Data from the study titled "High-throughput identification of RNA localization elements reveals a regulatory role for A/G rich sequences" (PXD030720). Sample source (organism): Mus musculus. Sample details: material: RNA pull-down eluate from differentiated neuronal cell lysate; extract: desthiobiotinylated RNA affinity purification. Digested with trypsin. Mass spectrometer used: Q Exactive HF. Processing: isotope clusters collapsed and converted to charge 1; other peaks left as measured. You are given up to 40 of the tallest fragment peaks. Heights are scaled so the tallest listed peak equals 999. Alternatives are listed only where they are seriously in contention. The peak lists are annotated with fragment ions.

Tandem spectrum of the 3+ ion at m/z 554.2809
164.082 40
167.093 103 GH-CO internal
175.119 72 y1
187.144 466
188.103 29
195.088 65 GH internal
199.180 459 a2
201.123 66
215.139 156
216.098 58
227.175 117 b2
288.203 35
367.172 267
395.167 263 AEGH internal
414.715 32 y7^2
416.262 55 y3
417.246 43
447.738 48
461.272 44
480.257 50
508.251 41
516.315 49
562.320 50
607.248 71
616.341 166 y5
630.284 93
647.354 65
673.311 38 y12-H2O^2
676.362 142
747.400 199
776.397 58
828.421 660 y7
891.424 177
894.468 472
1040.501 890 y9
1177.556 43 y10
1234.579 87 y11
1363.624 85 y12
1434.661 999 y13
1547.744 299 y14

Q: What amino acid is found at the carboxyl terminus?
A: R (arginine).

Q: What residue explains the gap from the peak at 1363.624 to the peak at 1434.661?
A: The interval measures 71.037 and matches alanine (A), residue mass 71.037.

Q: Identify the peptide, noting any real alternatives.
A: LLAEGHPDPDAELQR (99%)

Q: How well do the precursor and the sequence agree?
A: The calculated m/z equals 554.2812; accordingly, the error equals -0.5 ppm.

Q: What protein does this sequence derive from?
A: RNA-binding protein 25 (Rbm25, B2RY56), residues 545 to 559.